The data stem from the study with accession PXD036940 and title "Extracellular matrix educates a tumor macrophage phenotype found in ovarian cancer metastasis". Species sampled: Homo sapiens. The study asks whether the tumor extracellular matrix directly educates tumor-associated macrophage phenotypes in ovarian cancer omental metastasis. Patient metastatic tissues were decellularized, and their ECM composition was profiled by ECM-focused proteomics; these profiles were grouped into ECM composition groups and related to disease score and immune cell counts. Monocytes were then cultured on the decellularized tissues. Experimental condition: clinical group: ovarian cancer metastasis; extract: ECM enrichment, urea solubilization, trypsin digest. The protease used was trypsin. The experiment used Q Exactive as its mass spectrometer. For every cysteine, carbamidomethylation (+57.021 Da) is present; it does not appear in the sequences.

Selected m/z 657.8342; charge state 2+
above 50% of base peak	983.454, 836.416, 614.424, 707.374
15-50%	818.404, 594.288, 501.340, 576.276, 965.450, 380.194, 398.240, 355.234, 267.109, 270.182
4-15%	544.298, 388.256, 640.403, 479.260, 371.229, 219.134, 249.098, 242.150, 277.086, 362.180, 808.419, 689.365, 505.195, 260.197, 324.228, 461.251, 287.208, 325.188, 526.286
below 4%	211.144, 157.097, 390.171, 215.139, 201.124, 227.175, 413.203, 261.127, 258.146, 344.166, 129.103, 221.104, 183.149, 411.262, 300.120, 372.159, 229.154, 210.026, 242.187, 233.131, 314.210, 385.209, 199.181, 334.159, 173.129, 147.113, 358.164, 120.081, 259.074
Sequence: EHIVDLEM[Oxidation]LTV (0.99)
Modifications: oxidation on M8; Molecular formula: C57H95N13O20S; Explained intensity: 65%; Bond coverage: 8 of 10; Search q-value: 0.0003; Species: Homo sapiens; Precursor neutral mass: 1313.654 Da; Order not shown by the fragments: E1-H2, T10-V11
Annotation:
219.134  y2
267.109  b2
380.194  b3
479.260  b4
594.288  b5
707.374  b6
836.416  b7
983.454  b8
201.124  y2-18
314.210  y3-18
544.298  y5-64
249.098  b2-18
362.180  b3-18
461.251  b4-18
576.276  b5-18
689.365  b6-18
818.404  b7-18
965.450  b8-18
808.419  a7
215.139  int LT
233.131  int M[Oxidation]L-28
259.074  int EM[Oxidation]-18
261.127  int M[Oxidation]L
277.086  int EM[Oxidation]
358.164  int DLE
372.159  int LEM[Oxidation]-18
390.171  int LEM[Oxidation]
505.195  int DLEM[Oxidation]